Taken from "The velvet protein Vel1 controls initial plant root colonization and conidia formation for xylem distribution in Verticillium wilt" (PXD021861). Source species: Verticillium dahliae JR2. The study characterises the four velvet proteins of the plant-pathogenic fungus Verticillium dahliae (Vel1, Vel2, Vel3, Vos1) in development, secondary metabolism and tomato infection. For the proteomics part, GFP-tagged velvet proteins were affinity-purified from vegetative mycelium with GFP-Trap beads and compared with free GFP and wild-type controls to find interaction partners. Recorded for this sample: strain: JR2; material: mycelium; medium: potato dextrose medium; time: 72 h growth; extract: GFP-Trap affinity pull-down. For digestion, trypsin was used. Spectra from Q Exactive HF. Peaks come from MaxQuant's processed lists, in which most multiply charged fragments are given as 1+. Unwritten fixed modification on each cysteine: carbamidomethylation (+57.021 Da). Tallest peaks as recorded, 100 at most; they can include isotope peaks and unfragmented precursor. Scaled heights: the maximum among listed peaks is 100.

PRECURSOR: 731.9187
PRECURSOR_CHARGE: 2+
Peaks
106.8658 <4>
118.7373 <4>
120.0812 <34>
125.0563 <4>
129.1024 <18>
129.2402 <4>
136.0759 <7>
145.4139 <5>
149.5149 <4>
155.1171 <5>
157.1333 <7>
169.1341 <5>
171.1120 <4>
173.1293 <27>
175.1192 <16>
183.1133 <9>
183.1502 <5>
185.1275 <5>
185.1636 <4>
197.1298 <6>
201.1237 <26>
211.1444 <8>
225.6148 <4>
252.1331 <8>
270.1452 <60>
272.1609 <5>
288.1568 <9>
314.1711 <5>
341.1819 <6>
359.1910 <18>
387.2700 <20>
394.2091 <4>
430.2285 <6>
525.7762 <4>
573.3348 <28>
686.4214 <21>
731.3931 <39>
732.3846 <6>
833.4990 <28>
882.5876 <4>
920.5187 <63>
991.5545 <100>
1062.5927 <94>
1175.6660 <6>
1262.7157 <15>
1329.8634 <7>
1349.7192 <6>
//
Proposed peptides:
* ISSLAASFIADLVR (very strong, 99%)
Elemental formula: C66H111N17O20 | Monoisotopic mass: 1461.8191 Da | Precursor mass error: +2.5 ppm | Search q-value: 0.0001
Fragment assignments: 120.0812 = Imm-F; 157.1333 = LA-CO internal; 173.1293 = a2; 175.1192 = y1; 183.1133 = b2-H2O; 185.1275 = LA internal; 201.1237 = b2; 270.1452 = b3-H2O; 272.1609 = SLA internal; 288.1568 = b3; 359.1910 = SSLA internal; 387.2700 = y3; 573.3348 = y5; 686.4214 = y6; 833.4990 = y7; 920.5187 = y8; 991.5545 = y9; 1062.5927 = y10; 1175.6660 = y11; 1262.7157 = y12; 1349.7192 = y13